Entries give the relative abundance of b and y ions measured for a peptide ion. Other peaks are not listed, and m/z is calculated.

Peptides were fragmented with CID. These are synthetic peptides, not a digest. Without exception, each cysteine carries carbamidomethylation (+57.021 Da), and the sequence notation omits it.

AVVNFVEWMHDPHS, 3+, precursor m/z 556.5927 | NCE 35
(171.11, 2) = b2; (270.18, 1) = b3; (340.16, 6) = y3; (455.19, 2) = y4; (519.71, 4) = y8++; (531.29, 2) = b5; (569.24, 5) = y9++; (642.78, 3) = y10++; (664.81, 5) = b11++; (699.80, 24) = y11++
(749.33, 100) = y12++; (798.87, 2) = y13++

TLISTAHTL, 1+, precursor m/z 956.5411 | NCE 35
(370.21, 20) = y3; (441.25, 5) = y4; (542.29, 8) = y5; (587.34, 7) = b6; (629.33, 20) = y6; (724.40, 64) = b7; (742.41, 15) = y7; (825.45, 100) = b8

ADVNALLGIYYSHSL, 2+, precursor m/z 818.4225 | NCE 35
(356.19, 5) = y3; (400.18, 1) = b4; (443.22, 8) = y4; (470.23, 2) = y8++; (471.22, 7) = b5; (583.32, 1) = y10++; (584.30, 15) = b6; (606.29, 29) = y5; (675.86, 2) = y12++; (697.39, 33) = b7
(709.36, 7) = b13++; (725.39, 5) = y13++; (752.88, 12) = b14++; (754.41, 13) = b8; (769.35, 62) = y6; (867.49, 26) = b9; (882.44, 16) = y7; (939.46, 100) = y8; (1030.56, 22) = b10; (1052.54, 43) = y9
(1165.63, 20) = y10; (1193.62, 8) = b11; (1236.66, 6) = y11; (1280.65, 6) = b12; (1350.71, 4) = y12; (1417.71, 3) = b13

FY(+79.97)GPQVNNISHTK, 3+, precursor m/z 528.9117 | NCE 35
(193.11, 2) = y3++; (236.63, 3) = y4++; (248.16, 13) = y2; (293.17, 5) = y5++; (350.19, 10) = y6++; (385.22, 21) = y3; (391.11, 34) = b2; (407.21, 38) = y7++; (448.13, 26) = b3; (456.75, 33) = y8++
(472.25, 100) = y4; (520.78, 8) = y9++; (545.18, 6) = b4; (569.30, 12) = y10++; (585.34, 36) = y5; (597.81, 61) = y11++; (669.29, 14) = b11++; (673.24, 92) = b5; (699.38, 60) = y6; (719.81, 36) = b12++
(772.31, 35) = b6; (813.42, 41) = y7; (886.35, 9) = b7; (912.49, 9) = y8; (1000.39, 15) = b8; (1113.48, 2) = b9